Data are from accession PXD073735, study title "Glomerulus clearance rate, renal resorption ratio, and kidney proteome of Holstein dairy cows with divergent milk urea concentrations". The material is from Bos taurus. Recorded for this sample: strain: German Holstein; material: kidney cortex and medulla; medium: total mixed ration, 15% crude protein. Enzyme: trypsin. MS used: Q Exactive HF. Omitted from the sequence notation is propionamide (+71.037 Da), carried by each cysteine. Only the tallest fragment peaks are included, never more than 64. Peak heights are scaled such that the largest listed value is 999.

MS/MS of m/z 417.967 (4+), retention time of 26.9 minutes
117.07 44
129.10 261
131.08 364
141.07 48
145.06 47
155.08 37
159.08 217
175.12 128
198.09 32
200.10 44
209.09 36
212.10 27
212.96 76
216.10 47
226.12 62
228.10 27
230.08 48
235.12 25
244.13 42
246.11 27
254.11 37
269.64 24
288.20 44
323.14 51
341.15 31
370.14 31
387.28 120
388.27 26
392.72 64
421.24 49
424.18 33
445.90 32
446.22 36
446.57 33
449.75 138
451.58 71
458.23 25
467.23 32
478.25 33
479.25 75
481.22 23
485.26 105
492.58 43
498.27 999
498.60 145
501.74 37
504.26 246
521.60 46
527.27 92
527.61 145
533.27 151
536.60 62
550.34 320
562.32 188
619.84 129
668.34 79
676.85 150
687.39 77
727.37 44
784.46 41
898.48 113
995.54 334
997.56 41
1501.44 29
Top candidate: ASGTNDKPGGPHYVLR
Reliability: firm
Competing matches: none close
Matched intensity: 73%; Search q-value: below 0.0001; Precursor neutral mass: 1667.839 Da
Peak annotations:
m/z 117.07: SG-28 internal
m/z 131.08: a2
m/z 141.07: b2-18
m/z 145.06: SG internal
m/z 155.08: PG internal
m/z 159.08: b2
m/z 175.12: y1
m/z 198.09: b3-18
m/z 212.10: PGG internal
m/z 216.10: b3
m/z 228.10: SGT-18 internal
m/z 230.08: ND internal
m/z 235.12: PH internal
m/z 244.13: DK internal
m/z 246.11: SGT internal
m/z 288.20: y2
m/z 387.28: y3
m/z 392.72: y6^2+
m/z 421.24: y7^2+
m/z 449.75: y8^2+
m/z 451.58: y12^3+
m/z 485.26: y13^3+
m/z 498.27: y9^2+
m/z 504.26: y14^3+
m/z 533.27: y15^3+
m/z 550.34: y4
m/z 562.32: y10^2+
m/z 619.84: y11^2+
m/z 668.34: y12-17^2+
m/z 676.85: y12^2+
m/z 687.39: y5
m/z 784.46: y6
m/z 898.48: y8
m/z 995.54: y9